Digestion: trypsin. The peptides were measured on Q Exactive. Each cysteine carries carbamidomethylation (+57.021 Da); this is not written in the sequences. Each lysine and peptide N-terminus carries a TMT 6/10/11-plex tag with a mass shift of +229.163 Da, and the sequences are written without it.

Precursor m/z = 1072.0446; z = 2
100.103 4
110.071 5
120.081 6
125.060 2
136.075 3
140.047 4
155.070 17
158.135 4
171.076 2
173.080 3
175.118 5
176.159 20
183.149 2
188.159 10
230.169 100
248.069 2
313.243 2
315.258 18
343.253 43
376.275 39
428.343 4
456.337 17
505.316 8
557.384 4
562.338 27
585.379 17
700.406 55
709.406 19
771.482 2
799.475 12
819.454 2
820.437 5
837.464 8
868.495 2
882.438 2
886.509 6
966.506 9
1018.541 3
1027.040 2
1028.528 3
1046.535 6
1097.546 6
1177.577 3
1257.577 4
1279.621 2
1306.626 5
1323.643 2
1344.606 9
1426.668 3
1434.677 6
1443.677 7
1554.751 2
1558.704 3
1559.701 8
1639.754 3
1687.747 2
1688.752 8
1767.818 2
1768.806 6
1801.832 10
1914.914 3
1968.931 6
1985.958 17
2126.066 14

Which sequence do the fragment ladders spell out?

At charge 2+, a precursor m/z of 1072.0446 gives a neutral mass of 2142.075 Da.

y series, read from the C-terminus, starting from water plus a proton (19.018):
y1 376.275: +357.257 = K(+229.16)
y2 505.316: +129.041 = E
y3 562.338: +57.022 = G
y4 709.406: +147.068 = F
y5 837.464: +128.058 = Q
y6 966.506: +129.042 = E
y7 1097.546: +131.040 = M
y8 1257.577: +160.031 = C(+57.02)
y9 1344.606: +87.029 = S
y10 1443.677: +99.071 = V
y11 1558.704: +115.027 = D
y12 1687.747: +129.043 = E
End of the y ladder to MH+: 455.33 = tentatively L/I + L/I, after taking off the terminal +229.16

Start at 1.007 (a proton) and follow the b series from the N-terminus:
b1 343.253: +342.246 = L/I with the terminal +229.16
b2 456.337: +113.084 = L/I
b3 585.379: +129.042 = E
b4 700.406: +115.027 = D
b5 799.475: +99.069 = V
b6 886.509: +87.034 = S
b7 1046.535: +160.026 = C(+57.02)
b8 1177.577: +131.042 = M
b9 1306.626: +129.049 = E
b10 1434.677: +128.051 = Q
b 1767.818: +333.141 = tentatively F + W, order unknown
Gap between the last b ion and the whole peptide (MH+, less water): 357.25 = K(+229.16)

Peptide matched to the spectrum: LLEDVSCMEQFGEK, computed mass 2142.074 Da. The masses do not tell L from I, so that choice is not read from the ladders.

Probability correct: 0.99
Assigned peaks: 376.28: y1; 505.32: y2; 562.34: y3; 709.41: y4; 837.46: y5; 966.51: y6; 1097.55: y7; 1257.58: y8; 1344.61: y9; 1443.68: y10; 1558.70: y11; 1687.75: y12; 343.25: b1; 456.34: b2; 585.38: b3; 700.41: b4; 799.48: b5; 886.51: b6; 1046.54: b7; 1177.58: b8; 1306.63: b9; 1434.68: b10; 1767.82: b13; 819.45: y5-H2O; 820.44: y5-NH3; 868.50: b6-H2O; 1028.53: b7-H2O; 315.26: a1; 428.34: a2; 557.38: a3; 771.48: a5; 1018.54: a7; 248.07: int(SC); 120.08: F immonium; 230.17: intact tag